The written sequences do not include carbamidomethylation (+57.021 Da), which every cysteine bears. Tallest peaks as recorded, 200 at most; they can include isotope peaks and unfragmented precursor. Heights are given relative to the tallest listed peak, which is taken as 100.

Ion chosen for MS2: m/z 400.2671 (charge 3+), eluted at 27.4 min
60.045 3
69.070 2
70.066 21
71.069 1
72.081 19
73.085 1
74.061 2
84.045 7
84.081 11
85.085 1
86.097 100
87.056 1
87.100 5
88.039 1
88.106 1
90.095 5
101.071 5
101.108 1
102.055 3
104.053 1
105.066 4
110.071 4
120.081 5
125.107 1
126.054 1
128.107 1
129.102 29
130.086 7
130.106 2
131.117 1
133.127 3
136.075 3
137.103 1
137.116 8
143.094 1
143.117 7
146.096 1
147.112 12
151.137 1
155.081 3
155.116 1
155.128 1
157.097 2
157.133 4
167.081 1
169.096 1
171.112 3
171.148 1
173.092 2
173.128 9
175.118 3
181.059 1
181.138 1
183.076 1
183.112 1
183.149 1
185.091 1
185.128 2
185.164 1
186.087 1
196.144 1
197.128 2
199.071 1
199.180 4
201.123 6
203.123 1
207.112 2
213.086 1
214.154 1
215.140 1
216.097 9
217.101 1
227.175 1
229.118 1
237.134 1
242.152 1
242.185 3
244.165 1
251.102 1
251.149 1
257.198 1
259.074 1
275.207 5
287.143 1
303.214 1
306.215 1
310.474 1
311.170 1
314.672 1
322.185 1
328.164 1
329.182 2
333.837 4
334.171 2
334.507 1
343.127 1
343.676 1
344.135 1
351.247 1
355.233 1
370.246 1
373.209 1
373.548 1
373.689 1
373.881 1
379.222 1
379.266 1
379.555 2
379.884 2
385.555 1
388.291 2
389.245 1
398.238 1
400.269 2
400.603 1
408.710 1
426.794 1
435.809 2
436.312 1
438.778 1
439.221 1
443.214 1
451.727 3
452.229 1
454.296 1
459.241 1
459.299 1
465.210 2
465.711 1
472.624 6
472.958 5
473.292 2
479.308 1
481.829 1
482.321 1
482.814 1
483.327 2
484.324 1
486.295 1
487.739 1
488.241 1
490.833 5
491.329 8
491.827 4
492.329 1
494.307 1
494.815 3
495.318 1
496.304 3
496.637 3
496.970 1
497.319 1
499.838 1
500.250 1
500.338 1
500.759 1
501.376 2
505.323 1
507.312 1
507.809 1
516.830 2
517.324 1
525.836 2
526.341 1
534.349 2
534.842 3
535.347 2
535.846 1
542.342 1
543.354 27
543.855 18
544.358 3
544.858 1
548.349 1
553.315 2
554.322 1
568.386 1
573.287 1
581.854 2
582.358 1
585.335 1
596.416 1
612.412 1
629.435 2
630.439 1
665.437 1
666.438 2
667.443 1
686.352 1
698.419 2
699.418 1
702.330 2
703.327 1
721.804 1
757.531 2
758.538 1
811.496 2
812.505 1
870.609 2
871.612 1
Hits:
* LSQLKQLLKK [very high]
Error: -1.2 ppm | From protein: Coiled-coil domain-containing protein 124 (CCDC124, Q96CT7) | Neutral mass: 1197.779 Da
Fragment ions:
  86.10 L/I immonium
  129.10 y1-18
  543.35 y9(2+)
  543.86 y9(2+) M+1
  147.11 y1
  84.08 K-17 immonium
  173.13 a2
  216.10 internal SQ
  491.33 y8-17(2+)
  130.09 y1-17
  84.05 Q-17 immonium
  201.12 b2
  87.10 L/I immonium M+1
  101.07 Q immonium
  275.21 y2
  199.18 internal LL-28
  491.83 y8-17(2+) M+1
  544.36 y9(2+) M+2
  534.84 y9-17(2+)
  242.19 internal LK
  60.05 S immonium
  74.06 y1(2+)
  435.81 y7(2+)
  501.38 y4
  757.53 y6
  329.18 b3
  534.35 y9-18(2+)
  811.50 b7
  629.44 y5
  535.35 y9-17(2+) M+1
  483.33 internal LKQL
  388.29 y3
  870.61 y7
  698.42 b6
  130.11 y1-18 M+1
  400.27 p(3+)
  499.84 y8(2+)
  400.60 p(3+) M+1
  612.41 y5-17
  257.20 y2-18
  311.17 b3-18
  436.31 y7(2+) M+1
  183.11 b2-18
  871.61 y7 M+1
  217.10 internal SQ M+1
  379.27 y6(2+)
  227.18 internal LL
  758.54 y6 M+1
  101.11 K immonium
  85.09 K-17 immonium M+1
  500.34 y8(2+) M+1
  812.51 b7 M+1
  699.42 b6 M+1
  630.44 y5 M+1
  535.85 y9-17(2+) M+2
  492.33 y8-17(2+) M+2
  544.86 y9(2+) M+3
  355.23 internal QLL
  370.25 internal QLK

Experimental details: The sample originates from Homo sapiens. Recorded for this sample: strain: U2OS; material: cells; method: SILAC labelling, Q Exactive. Proteolysis was carried out with trypsin. Ion dissociation was performed by HCD.